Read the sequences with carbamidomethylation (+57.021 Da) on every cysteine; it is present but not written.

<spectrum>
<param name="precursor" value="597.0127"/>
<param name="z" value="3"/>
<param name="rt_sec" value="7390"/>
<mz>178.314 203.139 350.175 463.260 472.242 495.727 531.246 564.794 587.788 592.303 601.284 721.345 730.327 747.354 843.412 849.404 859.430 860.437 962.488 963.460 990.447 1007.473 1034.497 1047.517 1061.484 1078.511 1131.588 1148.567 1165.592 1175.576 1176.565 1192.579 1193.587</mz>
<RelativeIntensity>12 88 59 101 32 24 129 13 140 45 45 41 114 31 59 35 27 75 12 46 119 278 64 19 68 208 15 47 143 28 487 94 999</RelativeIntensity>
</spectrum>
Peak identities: no assignments
Best candidate: DGGTPALSASLPIHIKVL
Match probability: 60%
Also possible: none in contention
Measured neutral mass: 1788.016 Da

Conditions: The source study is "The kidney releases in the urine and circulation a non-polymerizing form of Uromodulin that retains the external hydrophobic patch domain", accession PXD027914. The biological material was derived from Homo sapiens. Conditions of this sample: method: Orbitrap Fusion Lumos, chymotrypsin digest, EThcD. The protein sample was treated with chymotrypsin for digestion. Fragmentation | EThcD.